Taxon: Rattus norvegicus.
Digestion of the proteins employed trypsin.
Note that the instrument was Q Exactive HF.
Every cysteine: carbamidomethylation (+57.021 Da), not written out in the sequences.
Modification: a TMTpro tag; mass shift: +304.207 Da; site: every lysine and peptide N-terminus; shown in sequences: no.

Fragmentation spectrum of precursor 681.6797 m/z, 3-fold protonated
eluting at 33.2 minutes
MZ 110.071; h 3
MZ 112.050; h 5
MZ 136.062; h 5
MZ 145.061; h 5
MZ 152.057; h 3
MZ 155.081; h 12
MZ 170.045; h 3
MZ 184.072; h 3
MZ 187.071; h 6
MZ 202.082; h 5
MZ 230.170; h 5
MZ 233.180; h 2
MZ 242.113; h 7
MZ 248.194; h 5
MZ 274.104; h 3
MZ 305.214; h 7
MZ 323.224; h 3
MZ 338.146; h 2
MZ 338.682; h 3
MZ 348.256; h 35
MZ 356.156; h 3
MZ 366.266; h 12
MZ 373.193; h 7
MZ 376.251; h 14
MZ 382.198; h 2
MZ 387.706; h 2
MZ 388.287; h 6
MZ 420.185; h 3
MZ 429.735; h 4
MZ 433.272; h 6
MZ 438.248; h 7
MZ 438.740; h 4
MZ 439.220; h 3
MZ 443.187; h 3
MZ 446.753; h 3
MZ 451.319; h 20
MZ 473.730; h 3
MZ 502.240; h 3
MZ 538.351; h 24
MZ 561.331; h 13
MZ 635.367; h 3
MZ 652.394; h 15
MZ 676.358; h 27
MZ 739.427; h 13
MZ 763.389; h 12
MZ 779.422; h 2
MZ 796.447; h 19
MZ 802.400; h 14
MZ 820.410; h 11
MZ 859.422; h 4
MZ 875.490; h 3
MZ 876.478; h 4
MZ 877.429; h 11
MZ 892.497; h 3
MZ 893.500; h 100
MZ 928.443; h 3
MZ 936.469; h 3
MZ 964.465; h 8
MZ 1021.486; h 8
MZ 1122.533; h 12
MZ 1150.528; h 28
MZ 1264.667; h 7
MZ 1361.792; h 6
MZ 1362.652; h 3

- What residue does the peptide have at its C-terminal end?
  Lysine, K.

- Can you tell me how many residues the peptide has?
  The peptide has 16 residues.

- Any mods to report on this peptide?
  No.

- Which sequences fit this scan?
  AGQDSGGSGEPGSNSK
Estimated confidence: confident, 99%

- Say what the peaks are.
  145.061 [SG internal] | 155.081 [PG internal] | 184.072 [SN-H2O internal] | 187.071 [GE internal] | 202.082 [SN internal] | 242.113 [PGS internal] | 274.104 [SGE internal] | 305.214 [cleaved tag] | 348.256 [a1] | 356.156 [PGSN internal] | 376.251 [b1] | 433.272 [b2] | 438.248 [y6-H2O++] | 438.740 [y6-NH3++] | 443.187 [PGSNS internal] | 451.319 [y1] | 538.351 [y2] | 561.331 [b3] | 635.367 [y3-NH3] | 652.394 [y3] | 676.358 [b4] | 739.427 [y4] | 763.389 [b5] | 779.422 [y5-NH3] | 796.447 [y5] | 802.400 [b6-H2O] | 820.410 [b6] | 859.422 [b7-H2O] | 875.490 [y6-H2O] | 876.478 [y6-NH3] | 877.429 [b7] | 893.500 [y6] | 936.469 [a8] | 964.465 [b8] | 1021.486 [b9] | 1122.533 [a10] | 1150.528 [b10]

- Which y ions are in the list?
  y1, y2, y3, y4, y5 and y6.

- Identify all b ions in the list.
  b1, b2, b3, b4, b5, b6, b7, b8, b9 and b10.

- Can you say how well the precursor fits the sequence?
  Computed m/z 681.6793, giving +0.5 ppm error.

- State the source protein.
  Sphingomyelin phosphodiesterase 3 (Smpd3, O35049), residues 305 to 320.